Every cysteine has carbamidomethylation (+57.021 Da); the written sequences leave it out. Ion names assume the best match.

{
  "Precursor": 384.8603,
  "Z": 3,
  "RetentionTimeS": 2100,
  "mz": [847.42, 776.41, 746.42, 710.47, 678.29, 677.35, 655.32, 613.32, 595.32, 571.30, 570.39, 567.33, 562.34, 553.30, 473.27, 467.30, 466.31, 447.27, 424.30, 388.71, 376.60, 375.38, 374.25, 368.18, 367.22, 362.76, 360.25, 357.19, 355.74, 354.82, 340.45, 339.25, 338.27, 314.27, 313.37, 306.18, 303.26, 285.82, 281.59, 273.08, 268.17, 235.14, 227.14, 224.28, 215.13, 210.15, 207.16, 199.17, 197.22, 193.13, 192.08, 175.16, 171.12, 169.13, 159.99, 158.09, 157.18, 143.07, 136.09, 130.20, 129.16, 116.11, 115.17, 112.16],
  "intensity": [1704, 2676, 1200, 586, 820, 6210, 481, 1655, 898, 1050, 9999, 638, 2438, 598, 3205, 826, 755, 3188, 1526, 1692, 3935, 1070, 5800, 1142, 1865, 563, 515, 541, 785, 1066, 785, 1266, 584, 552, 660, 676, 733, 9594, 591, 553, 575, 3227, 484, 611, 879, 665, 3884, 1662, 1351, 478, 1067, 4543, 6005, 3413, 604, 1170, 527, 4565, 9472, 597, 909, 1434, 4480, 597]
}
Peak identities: 175.16 [y1 +R]; 303.26 [y2 +K]; 360.25 [y3 +G]; 447.27 [y4 +S]; 224.28 [y4²⁺]; 562.34 [y5 +D]; 281.59 [y5²⁺]; 677.35 [y6 +D]; 339.25 [y6²⁺]; 776.41 [y7 +V]; 847.42 [y8 +A]; 424.30 [y8²⁺]; 143.07 [b2 +AA]; 306.18 [b3 +Y]; 157.18 [y1-H2O]; 158.09 [y1-NH3]; 115.17 [a2]; 136.09 [imm Y]; 678.29 [y6 iso1]
Proposed sequence: AAYAVDDSGKR 0.99
Mods: none
Precursor mass error: +1.7 ppm
Bond coverage: 9 of 10
Order taken from the database: none

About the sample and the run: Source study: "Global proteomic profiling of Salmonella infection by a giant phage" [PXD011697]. organism=Salmonella phage SPN3US. Experimental condition: material: cells; medium: M9CA medium with glucose. The peptides result from digestion with trypsin. The instrument used was Orbitrap Fusion Lumos. MS2 resolution: low (0.5 m/z tolerance).